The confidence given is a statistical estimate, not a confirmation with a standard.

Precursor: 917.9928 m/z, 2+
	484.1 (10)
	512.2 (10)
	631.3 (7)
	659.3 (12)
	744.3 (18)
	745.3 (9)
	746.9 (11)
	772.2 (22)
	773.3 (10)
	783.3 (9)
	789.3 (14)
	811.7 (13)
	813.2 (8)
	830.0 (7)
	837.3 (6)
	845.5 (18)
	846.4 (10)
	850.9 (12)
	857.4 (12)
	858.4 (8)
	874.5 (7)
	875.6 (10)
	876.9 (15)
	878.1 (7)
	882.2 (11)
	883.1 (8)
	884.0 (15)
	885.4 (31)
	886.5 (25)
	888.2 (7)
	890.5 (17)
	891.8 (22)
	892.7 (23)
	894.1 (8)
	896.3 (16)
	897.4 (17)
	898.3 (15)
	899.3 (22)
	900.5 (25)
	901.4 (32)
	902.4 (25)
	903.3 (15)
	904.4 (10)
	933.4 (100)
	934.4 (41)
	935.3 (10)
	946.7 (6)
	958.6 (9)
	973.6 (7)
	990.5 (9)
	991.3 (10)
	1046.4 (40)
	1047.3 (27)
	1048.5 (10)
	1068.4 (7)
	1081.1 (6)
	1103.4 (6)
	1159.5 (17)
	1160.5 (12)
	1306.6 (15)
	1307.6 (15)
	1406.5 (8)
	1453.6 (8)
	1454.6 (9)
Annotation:
| m/z | ion |
|---|---|
| 933.4 | y(8) |
| 1046.4 | y(9) +L |
| 1306.6 | y(11) +FI |
| 1453.6 | y(12) +F |
| 789.3 | b(7) |
| 659.3 | y(6)-NH3 |
| 874.5 | a(8) |
| 1159.5 | y(10) or b(10) |
| 934.4 | y(8) 13C |
| 1047.3 | y(9) 13C |
Putative peptide: (+57.02)-GPGLFFILPC(+57.02)TDSLIK (prob. 35%)
Neutral mass: 1833.971 Da

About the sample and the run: Cleavage enzyme: trypsin. The fragmentation method was CID. Low-resolution MS/MS; allow 0.5 m/z on fragment masses.